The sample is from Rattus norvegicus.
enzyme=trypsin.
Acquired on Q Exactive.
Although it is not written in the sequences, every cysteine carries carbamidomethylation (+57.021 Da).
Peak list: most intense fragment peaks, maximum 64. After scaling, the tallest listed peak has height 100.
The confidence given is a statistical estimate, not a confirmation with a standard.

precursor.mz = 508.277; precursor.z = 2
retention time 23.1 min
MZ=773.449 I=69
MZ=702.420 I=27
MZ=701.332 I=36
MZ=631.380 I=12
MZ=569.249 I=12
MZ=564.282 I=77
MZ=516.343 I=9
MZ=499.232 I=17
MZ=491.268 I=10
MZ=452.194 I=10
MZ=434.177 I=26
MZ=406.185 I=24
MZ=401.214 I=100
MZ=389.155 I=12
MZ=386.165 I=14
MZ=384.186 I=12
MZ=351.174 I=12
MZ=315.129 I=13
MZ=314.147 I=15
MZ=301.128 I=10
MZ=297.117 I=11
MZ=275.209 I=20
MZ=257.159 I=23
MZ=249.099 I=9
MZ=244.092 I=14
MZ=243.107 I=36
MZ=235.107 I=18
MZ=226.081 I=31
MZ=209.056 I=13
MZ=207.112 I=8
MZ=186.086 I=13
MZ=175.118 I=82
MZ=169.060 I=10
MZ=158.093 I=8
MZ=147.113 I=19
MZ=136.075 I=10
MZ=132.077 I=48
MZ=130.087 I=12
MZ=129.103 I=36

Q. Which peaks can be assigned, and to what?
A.
147.113: y1+
275.209: y2+
516.343: y4+
631.380: y5+
702.420: y6+
773.449: y7+
243.107: b2+
314.147: b3+
129.103: y1-H2O+
130.087: y1-NH3+
226.081: b2-NH3+
297.117: b3-NH3+
315.129: int. ADQ
386.165: int. QAAD

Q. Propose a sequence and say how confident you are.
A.
- NQAADQIKK, high

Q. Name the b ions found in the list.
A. b2 and b3.